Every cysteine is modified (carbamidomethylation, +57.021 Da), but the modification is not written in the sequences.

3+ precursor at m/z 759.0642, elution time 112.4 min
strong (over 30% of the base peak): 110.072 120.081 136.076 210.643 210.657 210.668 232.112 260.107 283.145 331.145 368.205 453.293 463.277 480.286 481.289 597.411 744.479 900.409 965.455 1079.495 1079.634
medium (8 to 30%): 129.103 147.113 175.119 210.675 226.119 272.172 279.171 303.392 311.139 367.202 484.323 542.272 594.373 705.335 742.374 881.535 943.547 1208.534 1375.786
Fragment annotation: 175.12 = y1 +R | 272.17 = y2 +P | 484.32 = y4 +VI | 597.41 = y5 +L | 744.48 = y6 +F | 881.54 = y7 +H | 1079.63 = y9 +PT | 1375.79 = y12 +PQA | 260.11 = b2 +CV | 331.15 = b3 +A | 900.41 = b8 | 232.11 = a2 | 110.07 = imm(H) | 120.08 = imm(F)
Best candidate: CVAFHDVAPQAPTHFLVIPR [probable, 90%]
Modifications: only the fixed ones; Chemical formula: C105H159N29O26S; Bonds covered: 10 of 19; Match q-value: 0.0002; Organism: Drosophila melanogaster; Observed mass: 2274.171 Da; Residues whose order the peaks leave open: C1-V2, F4-A8, P9-A11, P12-T13, V17-I18

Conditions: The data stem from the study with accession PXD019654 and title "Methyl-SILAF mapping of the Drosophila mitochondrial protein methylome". Taxon: Drosophila melanogaster. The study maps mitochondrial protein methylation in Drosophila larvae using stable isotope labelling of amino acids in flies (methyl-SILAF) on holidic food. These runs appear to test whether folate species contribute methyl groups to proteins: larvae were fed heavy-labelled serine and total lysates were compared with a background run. The protease used was trypsin. The technique used to fragment the peptides was HCD.